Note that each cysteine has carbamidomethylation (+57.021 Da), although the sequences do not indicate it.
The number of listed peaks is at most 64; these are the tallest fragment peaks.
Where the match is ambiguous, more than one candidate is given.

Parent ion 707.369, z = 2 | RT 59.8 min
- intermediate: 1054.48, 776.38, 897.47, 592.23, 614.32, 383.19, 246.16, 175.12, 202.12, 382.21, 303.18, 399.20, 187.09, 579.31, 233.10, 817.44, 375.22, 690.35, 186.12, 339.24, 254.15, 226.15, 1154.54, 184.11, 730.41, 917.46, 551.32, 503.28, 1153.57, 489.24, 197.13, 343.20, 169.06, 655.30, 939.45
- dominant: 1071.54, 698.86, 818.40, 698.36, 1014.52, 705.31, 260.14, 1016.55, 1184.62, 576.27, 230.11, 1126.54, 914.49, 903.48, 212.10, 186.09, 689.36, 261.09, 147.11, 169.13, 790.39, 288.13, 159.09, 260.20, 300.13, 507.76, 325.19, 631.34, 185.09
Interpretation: QTLGPVLESGGEAR
Certainty: secure
Alternative assignments: none in contention
Modifications: none | Molecular formula: C59H100N18O22 | Monoisotopic mass: 1412.7260 Da | Matched intensity: 53% | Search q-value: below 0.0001 | Protein: Oxysterol-binding protein (Osbpl3, A0A8C2MEM6) | Protein's organism: Cricetulus griseus | Observed mass: 1412.723 Da | Order not shown by the fragments: Q1-T2, G10-E12
Fragment matches:
int(PV-28)	169.13
y1	175.12
int(PV)	197.13
a2	202.12
b2-18	212.10
b2	230.11
y2	246.16
int(GPV)	254.15
b3-18	325.19
b3	343.20
b4-18	382.21
b4-17	383.19
y5	489.24
y10^2	507.76
y6	576.27
b6-17	579.31
p-18^2	698.36
p-18^2 iso1	698.86
y7	705.31
y8	818.40
y9	917.46
y10	1014.52
y11	1071.54
y12	1184.62
Probably co-isolated: GQNVLLTENAEVK (2+, m/z 707.88): y1 147.11, b2 186.09, b3 300.13, y3 375.22, b4 399.20, y7 790.39, y8 903.48, y9 1016.55

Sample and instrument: Origin (species): Cricetulus griseus. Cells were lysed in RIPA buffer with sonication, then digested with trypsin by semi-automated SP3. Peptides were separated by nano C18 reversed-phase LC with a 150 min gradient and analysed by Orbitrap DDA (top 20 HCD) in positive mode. The digest was prepared with trypsin. Mass spectrometer: Orbitrap Eclipse. Fragmentation method: HCD.